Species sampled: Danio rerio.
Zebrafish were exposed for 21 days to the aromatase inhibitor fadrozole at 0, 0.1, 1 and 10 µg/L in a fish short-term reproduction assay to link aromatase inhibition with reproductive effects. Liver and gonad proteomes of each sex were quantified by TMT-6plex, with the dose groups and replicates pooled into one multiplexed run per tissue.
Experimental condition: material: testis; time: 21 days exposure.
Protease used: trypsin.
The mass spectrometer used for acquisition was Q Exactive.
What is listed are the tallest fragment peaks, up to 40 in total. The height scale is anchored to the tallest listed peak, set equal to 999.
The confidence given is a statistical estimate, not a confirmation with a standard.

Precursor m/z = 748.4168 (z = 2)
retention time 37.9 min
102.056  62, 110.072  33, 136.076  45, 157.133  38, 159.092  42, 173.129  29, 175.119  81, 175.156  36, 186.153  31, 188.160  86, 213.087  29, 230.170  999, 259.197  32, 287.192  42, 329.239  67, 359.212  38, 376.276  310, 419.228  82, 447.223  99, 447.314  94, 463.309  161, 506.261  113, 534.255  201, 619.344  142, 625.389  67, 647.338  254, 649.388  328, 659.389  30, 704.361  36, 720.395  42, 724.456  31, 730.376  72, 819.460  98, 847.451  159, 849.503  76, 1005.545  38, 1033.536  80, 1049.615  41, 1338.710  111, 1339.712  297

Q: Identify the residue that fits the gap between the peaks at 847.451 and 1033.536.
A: A difference of 186.085 is observed; it matches tryptophan (W), residue mass 186.079.

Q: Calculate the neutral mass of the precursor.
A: 1494.819 Da; that is (m/z − 1.00728) times 2.

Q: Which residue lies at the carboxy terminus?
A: The residue is lysine (K).

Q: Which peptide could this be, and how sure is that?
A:
#1 [+229.1629]-GC[+57.0215]SLTVWSK[+229.1629] (99%)

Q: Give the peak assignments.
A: 376.276 y1 | 463.309 y2 | 649.388 y3 | 849.503 y5 | 1049.615 y7 | 287.192 b1 | 447.223 b2 | 534.255 b3 | 647.338 b4 | 847.451 b6 | 1033.536 b7 | 730.376 b5-H2O | 259.197 a1 | 419.228 a2 | 506.261 a3 | 619.344 a4 | 819.460 a6 | 1005.545 a7 | 159.092 Imm-W | 230.170 cleaved tag

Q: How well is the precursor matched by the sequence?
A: The theoretical m/z is 748.4208, which gives an error of -5.3 ppm.